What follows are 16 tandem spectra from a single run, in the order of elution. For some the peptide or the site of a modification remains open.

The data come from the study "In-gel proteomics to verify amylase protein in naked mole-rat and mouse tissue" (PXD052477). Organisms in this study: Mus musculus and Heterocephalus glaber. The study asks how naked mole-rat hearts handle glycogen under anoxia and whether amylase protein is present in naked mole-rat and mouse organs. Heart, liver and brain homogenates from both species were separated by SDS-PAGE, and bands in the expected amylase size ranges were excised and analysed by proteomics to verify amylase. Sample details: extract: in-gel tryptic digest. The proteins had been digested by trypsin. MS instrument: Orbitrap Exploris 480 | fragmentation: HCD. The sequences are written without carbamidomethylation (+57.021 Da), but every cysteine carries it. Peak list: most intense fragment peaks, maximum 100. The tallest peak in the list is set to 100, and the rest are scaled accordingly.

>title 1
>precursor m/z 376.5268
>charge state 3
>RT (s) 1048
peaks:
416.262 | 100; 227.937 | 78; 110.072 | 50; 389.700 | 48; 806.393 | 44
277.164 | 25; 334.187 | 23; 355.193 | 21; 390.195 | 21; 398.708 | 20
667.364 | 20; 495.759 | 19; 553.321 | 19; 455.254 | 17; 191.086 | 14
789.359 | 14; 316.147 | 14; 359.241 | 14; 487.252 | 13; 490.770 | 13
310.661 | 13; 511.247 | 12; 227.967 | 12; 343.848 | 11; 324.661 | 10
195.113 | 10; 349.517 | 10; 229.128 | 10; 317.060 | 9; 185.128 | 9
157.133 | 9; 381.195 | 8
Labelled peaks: 110.072 = imm(H); 157.133 = AL-CO internal; 185.128 = AL internal; 191.086 = a2; 229.128 = y2-NH3; 277.164 = y5++; 334.187 = y6++; 355.193 = p-CH4SO+++; 359.241 = y3; 389.700 = y7-H2O++; 390.195 = y7-NH3++; 398.708 = y7++; 416.262 = y4; 455.254 = y8++; 490.770 = y9++; 553.321 = y5; 667.364 = y6
Putative peptide: M[+15.9949]ALENHGLAR - 99%
Monoisotopic mass: 1126.5553 Da
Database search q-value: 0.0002

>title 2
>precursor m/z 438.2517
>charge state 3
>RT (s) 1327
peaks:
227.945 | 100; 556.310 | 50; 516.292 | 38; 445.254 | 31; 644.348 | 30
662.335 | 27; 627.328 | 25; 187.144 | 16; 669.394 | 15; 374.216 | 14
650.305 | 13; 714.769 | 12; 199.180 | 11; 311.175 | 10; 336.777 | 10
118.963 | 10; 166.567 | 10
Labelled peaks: 374.216 = y3; 445.254 = y4; 516.292 = y5; 556.310 = b5; 627.328 = y6-NH3; 644.348 = y6; 669.394 = b6
Putative peptide: KALQDLQAAQAR - 90%
Monoisotopic mass: 1311.7259 Da
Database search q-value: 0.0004

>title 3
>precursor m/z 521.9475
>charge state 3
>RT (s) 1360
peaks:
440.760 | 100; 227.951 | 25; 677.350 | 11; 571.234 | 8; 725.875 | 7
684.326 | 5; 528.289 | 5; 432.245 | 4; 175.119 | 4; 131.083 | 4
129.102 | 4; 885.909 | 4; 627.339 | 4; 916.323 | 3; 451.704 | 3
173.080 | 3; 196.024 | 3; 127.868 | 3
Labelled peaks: 175.119 = y1; 432.245 = y7-NH3++; 440.760 = y7++; 528.289 = y4; 571.234 = PTQED internal; 677.350 = y11++; 684.326 = b6; 725.875 = y12++
Putative peptide: LPTQEDPRVPQQR - 90%
Monoisotopic mass: 1562.8165 Da
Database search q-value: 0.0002

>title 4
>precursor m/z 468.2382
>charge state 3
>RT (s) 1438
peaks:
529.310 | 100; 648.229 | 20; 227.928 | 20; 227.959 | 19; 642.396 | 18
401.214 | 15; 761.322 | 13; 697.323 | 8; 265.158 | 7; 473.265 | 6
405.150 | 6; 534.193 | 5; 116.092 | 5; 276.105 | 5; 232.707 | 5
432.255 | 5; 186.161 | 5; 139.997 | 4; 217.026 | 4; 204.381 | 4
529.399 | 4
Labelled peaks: 265.158 = y4++; 276.105 = b2; 405.150 = b3; 432.255 = y3; 529.310 = y4; 534.193 = b4; 642.396 = y5; 648.229 = b5; 697.323 = b6-CH4SO; 761.322 = b6
Putative peptide: M[+15.9949]QEENIIPREK - 99%
Monoisotopic mass: 1401.6922 Da
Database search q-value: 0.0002

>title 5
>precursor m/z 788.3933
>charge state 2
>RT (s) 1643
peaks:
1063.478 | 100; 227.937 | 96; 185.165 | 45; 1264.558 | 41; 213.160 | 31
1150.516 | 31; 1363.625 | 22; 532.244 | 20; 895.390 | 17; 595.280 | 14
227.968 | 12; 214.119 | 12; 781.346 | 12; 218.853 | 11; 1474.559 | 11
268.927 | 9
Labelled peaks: 185.165 = a2; 213.160 = b2; 214.119 = VN internal; 532.244 = y9++; 595.280 = y4; 781.346 = y6; 895.390 = y7; 1063.478 = y9; 1150.516 = y10; 1264.558 = y11; 1363.625 = y12
Putative peptide: VIVNSPANADYQER - 99%
Monoisotopic mass: 1574.7689 Da
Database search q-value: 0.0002
Protein match: LIM domain-binding protein 3 isoform X2 (Ldb3, A0AAX6S1L4)

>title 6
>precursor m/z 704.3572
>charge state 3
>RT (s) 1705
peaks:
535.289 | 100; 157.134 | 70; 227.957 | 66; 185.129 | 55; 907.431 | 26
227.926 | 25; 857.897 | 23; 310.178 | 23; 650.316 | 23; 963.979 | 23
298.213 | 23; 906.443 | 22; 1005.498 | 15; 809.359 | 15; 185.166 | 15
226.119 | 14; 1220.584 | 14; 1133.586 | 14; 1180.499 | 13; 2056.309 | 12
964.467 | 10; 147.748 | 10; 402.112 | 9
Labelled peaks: 157.134 = a2; 185.129 = b2; 226.119 = PQ internal; 298.213 = b3; 310.178 = y2; 535.289 = y4; 650.316 = y5; 857.897 = y14++; 906.443 = y7; 907.431 = y15++; 963.979 = y16++; 1005.498 = y8; 1220.584 = y10
Putative peptide: ALLVNQDHSQVQQDPQYK - 99%
Monoisotopic mass: 2110.0443 Da
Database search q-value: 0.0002
Protein match: Serine--tRNA ligase, mitochondrial (Sars2, A0AAX6PU95)

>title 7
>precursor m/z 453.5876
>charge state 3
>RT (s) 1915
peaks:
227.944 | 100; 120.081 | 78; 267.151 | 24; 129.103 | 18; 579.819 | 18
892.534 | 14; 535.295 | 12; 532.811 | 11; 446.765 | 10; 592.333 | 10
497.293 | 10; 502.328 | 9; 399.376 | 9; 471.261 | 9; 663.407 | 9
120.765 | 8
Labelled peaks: 120.081 = imm(F); 129.103 = y1-H2O; 267.151 = a2; 446.765 = y8++; 497.293 = y9++; 502.328 = y5; 532.811 = y10++; 892.534 = y8
Putative peptide: FFATFDKGVAKK - 90%
Monoisotopic mass: 1357.7394 Da
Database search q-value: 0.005

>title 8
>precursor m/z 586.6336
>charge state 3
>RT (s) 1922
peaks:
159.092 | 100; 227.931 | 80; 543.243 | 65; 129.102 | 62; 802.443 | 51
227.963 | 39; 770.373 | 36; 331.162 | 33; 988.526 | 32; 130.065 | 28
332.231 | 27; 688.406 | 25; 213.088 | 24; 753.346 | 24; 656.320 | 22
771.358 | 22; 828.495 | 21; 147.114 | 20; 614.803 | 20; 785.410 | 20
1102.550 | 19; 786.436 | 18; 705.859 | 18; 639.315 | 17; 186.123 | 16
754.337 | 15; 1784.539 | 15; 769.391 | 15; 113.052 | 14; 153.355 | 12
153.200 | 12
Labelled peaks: 129.102 = y1-H2O; 147.114 = y1; 159.092 = imm(W); 186.123 = GK internal; 213.088 = DP internal; 331.162 = b3; 332.231 = y3; 543.243 = b5; 688.406 = y6; 705.859 = y12-NH3++; 753.346 = b7-NH3; 770.373 = b7; 785.410 = y7-NH3; 802.443 = y7; 988.526 = y8
Putative peptide: KSDPDINWNNLEGKK - 99%
Monoisotopic mass: 1756.8744 Da
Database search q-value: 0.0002
Protein match: Serotransferrin (LOC101719398, G5BQA9)

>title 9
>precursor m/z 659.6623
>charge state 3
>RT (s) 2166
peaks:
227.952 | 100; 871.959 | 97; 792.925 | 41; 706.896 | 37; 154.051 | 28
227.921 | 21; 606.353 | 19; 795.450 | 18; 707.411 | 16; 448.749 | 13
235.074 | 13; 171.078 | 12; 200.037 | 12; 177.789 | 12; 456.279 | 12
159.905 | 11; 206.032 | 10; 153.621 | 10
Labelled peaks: 171.078 = b2-CH4SO; 235.074 = b2; 456.279 = y8++; 706.896 = y13++; 792.925 = y15++; 795.450 = y7-NH3; 871.959 = y17++
Putative peptide: SM[+15.9949]GTGDTTGLEVPSSPLRR - 60%; something else - 40%

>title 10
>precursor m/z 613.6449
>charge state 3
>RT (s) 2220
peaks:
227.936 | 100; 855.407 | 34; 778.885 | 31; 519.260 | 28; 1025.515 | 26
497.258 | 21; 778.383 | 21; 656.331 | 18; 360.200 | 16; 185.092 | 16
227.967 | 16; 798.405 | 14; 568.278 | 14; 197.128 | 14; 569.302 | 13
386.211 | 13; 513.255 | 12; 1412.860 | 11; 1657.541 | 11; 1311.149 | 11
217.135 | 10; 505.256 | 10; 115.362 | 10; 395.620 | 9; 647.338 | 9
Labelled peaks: 197.128 = b2; 360.200 = y4; 497.258 = y5; 513.255 = y11++; 519.260 = y16+++; 568.278 = y12-H2O++; 656.331 = y14++; 778.383 = y16++; 778.885 = y16++ 13C; 855.407 = y9; 1025.515 = y11
Putative peptide: VPSPFSAQGLGTEAHGGAR - 90%
Monoisotopic mass: 1837.9071 Da
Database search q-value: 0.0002

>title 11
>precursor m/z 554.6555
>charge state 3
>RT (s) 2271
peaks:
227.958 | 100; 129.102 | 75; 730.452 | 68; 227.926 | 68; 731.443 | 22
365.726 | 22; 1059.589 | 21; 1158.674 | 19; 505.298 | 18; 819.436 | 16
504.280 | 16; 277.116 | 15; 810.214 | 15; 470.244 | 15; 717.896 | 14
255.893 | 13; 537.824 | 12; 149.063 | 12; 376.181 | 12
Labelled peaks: 129.102 = y1-H2O; 365.726 = y7++; 504.280 = b4; 505.298 = y5; 717.896 = y13++; 730.452 = y7; 819.436 = b7; 1059.589 = y10; 1158.674 = y11
Putative peptide: KVEFVSELPKTVTGK - 90%
Monoisotopic mass: 1660.9400 Da
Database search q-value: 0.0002
Protein match: Acyl-coenzyme A synthetase ACSM1, mitochondrial (Acsm1, Q91VA0)

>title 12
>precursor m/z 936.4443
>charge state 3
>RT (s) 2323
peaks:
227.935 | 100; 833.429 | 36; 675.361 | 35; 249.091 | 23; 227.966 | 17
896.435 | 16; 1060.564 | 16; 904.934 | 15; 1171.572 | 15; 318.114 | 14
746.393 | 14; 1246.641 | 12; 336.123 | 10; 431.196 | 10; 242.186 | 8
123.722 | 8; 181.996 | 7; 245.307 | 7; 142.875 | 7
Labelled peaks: 249.091 = b2; 318.114 = b3-H2O; 336.123 = b3; 431.196 = b4-H2O; 675.361 = y5; 746.393 = y6; 833.429 = y7; 1060.564 = y9; 1171.572 = y10-NH3
Putative peptide: TM[+15.9949]SIVSYNHLGNNDGQNLSAPQQFR - 90%
Monoisotopic mass: 2806.3093 Da
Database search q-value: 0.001

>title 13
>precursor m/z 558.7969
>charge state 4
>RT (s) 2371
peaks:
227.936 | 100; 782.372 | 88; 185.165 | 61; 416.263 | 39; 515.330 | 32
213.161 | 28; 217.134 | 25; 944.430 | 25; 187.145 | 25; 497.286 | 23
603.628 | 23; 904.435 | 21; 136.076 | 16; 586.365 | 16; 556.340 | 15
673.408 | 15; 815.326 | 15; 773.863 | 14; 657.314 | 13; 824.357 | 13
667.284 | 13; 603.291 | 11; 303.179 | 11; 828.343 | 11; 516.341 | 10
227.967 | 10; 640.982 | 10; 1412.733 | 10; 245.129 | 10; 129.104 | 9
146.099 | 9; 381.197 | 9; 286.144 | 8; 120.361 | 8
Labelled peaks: 185.165 = a2; 213.161 = b2; 497.286 = y5; 603.291 = y16+++; 603.628 = y16+++ 13C; 640.982 = y17+++; 657.314 = y6; 773.863 = y14-NH3++; 782.372 = y14++; 904.435 = y16++; 944.430 = y9
Putative peptide: LVVLPFPKEQHSAECPGPAR - 90%
Monoisotopic mass: 2231.1521 Da
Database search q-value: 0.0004
Protein match: Fetuin-B (Fetub, G5BT88)

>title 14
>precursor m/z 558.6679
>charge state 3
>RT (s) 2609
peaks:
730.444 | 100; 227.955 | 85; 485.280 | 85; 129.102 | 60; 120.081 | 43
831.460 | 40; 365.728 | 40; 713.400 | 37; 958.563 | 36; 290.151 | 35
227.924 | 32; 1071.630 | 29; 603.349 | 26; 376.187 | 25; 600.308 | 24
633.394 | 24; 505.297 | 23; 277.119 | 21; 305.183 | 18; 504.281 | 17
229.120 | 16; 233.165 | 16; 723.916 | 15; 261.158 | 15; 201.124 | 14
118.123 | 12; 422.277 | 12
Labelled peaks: 120.081 = imm(F); 129.102 = y1-H2O; 201.124 = TV internal; 229.120 = VE internal; 277.119 = EF internal; 305.183 = y3; 365.728 = y7++; 376.187 = VEF internal; 422.277 = y8++; 504.281 = b4; 505.297 = y5; 603.349 = b5; 633.394 = y6; 723.916 = y13++; 730.444 = y7; 831.460 = b7; 958.563 = y9; 1071.630 = y10
Putative peptide: KVEFVLDLPKTVTGK - 99%
Monoisotopic mass: 1672.9764 Da
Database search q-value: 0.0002
Protein match: Acyl-coenzyme A synthetase ACSM2, mitochondrial (Acsm2, Q8K0L3)

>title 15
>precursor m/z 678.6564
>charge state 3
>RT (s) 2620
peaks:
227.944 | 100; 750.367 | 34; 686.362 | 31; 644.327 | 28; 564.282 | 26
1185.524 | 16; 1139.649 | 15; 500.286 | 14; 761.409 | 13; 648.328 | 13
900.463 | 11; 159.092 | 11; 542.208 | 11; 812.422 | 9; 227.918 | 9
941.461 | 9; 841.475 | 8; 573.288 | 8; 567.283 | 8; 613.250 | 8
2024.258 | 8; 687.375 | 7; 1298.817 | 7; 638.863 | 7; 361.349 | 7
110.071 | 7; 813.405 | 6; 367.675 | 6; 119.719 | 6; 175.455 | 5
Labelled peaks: 159.092 = imm(W); 500.286 = y4-CH4SO; 542.208 = PAEED internal; 564.282 = y4; 573.288 = b5; 644.327 = b6; 686.362 = y5-CH4SO; 750.367 = y5; 812.422 = b8; 900.463 = y7-CH4SO; 941.461 = b9; 1185.524 = b11
Putative peptide: DSKLEAPAEEDVWEM[+15.9949]LR - 90%
Monoisotopic mass: 2032.9412 Da
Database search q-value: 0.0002

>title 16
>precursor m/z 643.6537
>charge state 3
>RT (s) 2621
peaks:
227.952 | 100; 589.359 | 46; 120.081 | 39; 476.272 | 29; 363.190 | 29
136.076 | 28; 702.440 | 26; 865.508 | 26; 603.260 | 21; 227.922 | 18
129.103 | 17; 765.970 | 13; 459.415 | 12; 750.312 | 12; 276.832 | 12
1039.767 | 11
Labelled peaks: 120.081 = imm(F); 129.103 = y1-H2O; 136.076 = imm(Y); 363.190 = y3; 476.272 = y4; 589.359 = y5; 603.260 = b5; 702.440 = y6; 865.508 = y7
Putative peptide: GQKCEFQDAYILLSEK - 90%
Monoisotopic mass: 1927.9350 Da
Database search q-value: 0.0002